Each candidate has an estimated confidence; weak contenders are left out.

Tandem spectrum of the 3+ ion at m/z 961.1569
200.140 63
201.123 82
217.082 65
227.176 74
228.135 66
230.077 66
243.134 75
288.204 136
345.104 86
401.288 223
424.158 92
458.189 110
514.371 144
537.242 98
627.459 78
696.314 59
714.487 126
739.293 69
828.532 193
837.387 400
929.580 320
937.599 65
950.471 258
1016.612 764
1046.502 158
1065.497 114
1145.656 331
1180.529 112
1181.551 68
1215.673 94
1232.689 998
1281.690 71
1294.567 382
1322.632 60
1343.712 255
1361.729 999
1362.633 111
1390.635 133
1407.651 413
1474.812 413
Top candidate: GDNHISNVLDDNLLESESTNSLLLLR
P(correct): 0.99
Lower-ranked matches: -
Chemical formula: C121H201N35O46 | Share of listed intensity explained: 91% | Cleavages seen: 19 of 25 | Order taken from the database: G1-H4, S6-V8, L25-R26
Fragment assignments: int. NL-CO 200.140, int. IS 201.123, int. ES 217.082, int. LL 227.176, int. NL 228.135, int. DN 230.077, int. LE 243.134, y2+ 288.204, int. DDN 345.104, y3+ 401.288, b4+ 424.158, int. LDDN 458.189, y4+ 514.371, b5+ 537.242, y5+ 627.459, y6+ 714.487, y7+ 828.532, b8+ 837.387, y8+ 929.580, b9+ 950.471, y9+ 1016.612, b10+ 1065.497, y10+ 1145.656, b11+ 1180.529, y11+ 1232.689, b12+ 1294.567, y12-H2O+ 1343.712, y12+ 1361.729, b13-NH3+ 1390.635, b13+ 1407.651, y13+ 1474.812

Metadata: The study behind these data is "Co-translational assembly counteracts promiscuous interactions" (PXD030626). Taxonomy: Saccharomyces cerevisiae. Recorded for this sample: material: affinity pull-down eluate. Protein cleavage by trypsin. The instrument was Orbitrap Fusion Lumos. Multiply charged fragments may be listed at their singly charged m/z, since the data were charge-deconvoluted.